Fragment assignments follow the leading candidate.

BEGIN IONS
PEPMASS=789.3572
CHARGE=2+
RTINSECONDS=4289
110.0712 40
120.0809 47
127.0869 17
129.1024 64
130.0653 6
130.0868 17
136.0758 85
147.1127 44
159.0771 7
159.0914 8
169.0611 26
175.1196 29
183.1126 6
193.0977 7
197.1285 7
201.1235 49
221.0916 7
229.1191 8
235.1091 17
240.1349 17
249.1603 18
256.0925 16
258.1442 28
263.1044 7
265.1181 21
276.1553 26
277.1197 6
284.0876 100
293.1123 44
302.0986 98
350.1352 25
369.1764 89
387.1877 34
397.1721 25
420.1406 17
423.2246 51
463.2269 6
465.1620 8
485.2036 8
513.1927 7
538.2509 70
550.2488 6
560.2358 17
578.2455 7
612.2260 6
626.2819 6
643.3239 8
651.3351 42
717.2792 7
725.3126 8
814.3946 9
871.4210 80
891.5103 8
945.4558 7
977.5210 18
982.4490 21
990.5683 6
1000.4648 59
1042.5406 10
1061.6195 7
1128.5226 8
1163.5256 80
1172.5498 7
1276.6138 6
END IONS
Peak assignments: 284.0876: b3-H2O; 302.0986: b3; 136.0758: imm Y; 1163.5256: y9; 871.4210: y7; 538.2509: y4; 129.1024: y1-H2O; 1000.4648: y8; 423.2246: y3; 201.1235: internal DI-CO; 120.0809: imm F; 147.1127: y1; 293.1123: internal YE; 651.3351: y5; 258.1442: y2-H2O; 276.1553: y2; 169.0611: b2-H2O; 397.1721: b4-H2O; 350.1352: internal YEG; 265.1181: internal YE-CO; 982.4490: y8-H2O; 130.0868: y1-NH3; 560.2358: b5-H2O; 235.1091: internal DF-CO; 814.3946: y6; 229.1191: internal DI; 221.0916: internal GY; 159.0771: a2; 263.1044: internal DF; 578.2455: b5; 193.0977: internal GY-CO; 550.2488: a5; 277.1197: internal FE; 1276.6138: y10
Candidates:
1. EGDIYEGYIDFEK (0.99)
Calculated monoisotopic mass: 1576.6933 Da
Precursor mass error: +4.1 ppm
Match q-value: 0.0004
Species: Dreissena polymorpha
Order not shown by the fragments: E1-D3

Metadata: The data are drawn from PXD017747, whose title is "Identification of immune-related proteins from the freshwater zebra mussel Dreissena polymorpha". Sample species: Dreissena polymorpha. Proteolysis was carried out with trypsin. Instrument used: Q Exactive HF.